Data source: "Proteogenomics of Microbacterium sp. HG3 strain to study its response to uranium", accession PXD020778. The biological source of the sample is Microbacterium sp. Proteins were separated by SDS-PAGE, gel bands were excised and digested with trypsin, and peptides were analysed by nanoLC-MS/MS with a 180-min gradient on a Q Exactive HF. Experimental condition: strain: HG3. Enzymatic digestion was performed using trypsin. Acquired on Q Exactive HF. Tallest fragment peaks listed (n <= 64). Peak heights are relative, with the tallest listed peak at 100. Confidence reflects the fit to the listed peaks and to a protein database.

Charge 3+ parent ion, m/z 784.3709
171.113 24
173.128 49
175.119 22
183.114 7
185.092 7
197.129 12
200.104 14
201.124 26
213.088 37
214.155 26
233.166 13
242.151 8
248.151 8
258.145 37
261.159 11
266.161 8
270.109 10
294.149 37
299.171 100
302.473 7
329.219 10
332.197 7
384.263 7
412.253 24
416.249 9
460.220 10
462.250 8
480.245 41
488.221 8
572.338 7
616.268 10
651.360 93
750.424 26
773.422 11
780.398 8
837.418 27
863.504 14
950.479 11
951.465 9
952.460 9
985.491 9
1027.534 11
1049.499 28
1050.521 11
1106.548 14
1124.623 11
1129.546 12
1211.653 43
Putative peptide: VAQLPDFGAGAMSGPDGGSGVSVM[+15.9949]K (prob. 90%)
Molecular formula: C99H159N27O35S2
Monoisotopic mass: 2350.0933 Da
Backbone bonds with an ion: 9 of 24
Neutral mass: 2350.091 Da
Fragment matches: y2 at 294.149 | y4 at 480.245 | y8 at 780.398 | y9 at 837.418 | y11 at 1049.499 | b2 at 171.113 | b3 at 299.171 | b4 at 412.253 | b11 at 1027.534 | y3-CH4SO at 329.219 | y4-CH4SO at 416.249 | y6-CH4SO at 572.338 | y11-CH4SO at 985.491 | y13-CH4SO at 1129.546 | a4 at 384.263 | internal AGA at 200.104 | internal GPD at 270.109
Looks chimeric with: SIGVSNFLVPHLER (2+), giving y1 at 175.119 | b2 at 201.124 | b3 at 258.145 | y5 at 651.360 | y6 at 750.424 | y9 at 1124.623 | y10 at 1211.653